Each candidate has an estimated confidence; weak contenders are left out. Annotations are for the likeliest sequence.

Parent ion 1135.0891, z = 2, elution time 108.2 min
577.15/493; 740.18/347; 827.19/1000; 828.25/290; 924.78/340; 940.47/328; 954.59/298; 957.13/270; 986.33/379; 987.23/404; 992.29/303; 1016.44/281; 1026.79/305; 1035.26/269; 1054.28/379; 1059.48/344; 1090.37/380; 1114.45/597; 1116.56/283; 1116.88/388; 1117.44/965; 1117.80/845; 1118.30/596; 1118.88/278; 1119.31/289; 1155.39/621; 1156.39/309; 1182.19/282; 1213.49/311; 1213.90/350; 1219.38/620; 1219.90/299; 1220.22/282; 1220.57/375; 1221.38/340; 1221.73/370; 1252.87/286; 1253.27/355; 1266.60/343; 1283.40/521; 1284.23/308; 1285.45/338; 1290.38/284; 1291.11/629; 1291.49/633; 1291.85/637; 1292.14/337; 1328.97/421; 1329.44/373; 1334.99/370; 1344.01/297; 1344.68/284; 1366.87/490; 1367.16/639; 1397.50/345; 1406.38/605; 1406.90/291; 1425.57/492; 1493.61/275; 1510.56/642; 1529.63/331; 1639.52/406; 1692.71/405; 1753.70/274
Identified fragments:
- y5+, 577.15
- y6+ +Y, 740.18
- y7+ +S, 827.19
- y10+ +NTL, 1155.39
- y11+ +Q, 1283.40
- y13+ +NL, 1510.56
- y14+ +E, 1639.52
- b9+, 986.33
- b10+ +Q, 1114.45
- b12+ +NT, 1329.44
- b14+ +LS, 1529.63
- b15+ +Y, 1692.71
- y13-NH3+, 1493.61
- y7+ M+1, 828.25
- y10+ M+1, 1156.39
- y11+ M+1, 1284.23
First choice: AFVQALENLQNTLSYTTDIK (confidence 0.90)
Modified residues: none | Elemental formula: C101H161N25O34 | Precursor error: -0.1 ppm | Intensity explained: 28% | Cleavages seen: 8 of 19

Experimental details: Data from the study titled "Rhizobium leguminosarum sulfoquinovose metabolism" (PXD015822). Taxon: Rhizobium cf. leguminosarum. The sample: material: whole cell lysate; treatment: sulfoquinovose. The proteins were cleaved with trypsin. The peptide ions were fragmented by CID; the mass spectrometer was LTQ Orbitrap Elite. Fragment tolerance: 0.5 m/z.